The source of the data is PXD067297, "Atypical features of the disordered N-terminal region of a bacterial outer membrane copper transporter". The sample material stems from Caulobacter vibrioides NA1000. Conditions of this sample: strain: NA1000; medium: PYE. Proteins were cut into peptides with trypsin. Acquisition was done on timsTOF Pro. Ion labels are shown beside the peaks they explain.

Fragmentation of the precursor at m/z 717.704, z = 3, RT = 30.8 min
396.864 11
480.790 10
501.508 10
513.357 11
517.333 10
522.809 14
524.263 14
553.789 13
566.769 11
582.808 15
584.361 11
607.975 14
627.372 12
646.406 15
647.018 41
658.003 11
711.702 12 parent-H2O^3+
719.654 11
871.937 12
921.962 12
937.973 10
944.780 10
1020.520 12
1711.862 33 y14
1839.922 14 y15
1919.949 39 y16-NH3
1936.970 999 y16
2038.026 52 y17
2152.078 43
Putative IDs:
* ITPQGYREPVQM[+15.9949]INLGYR (0.60)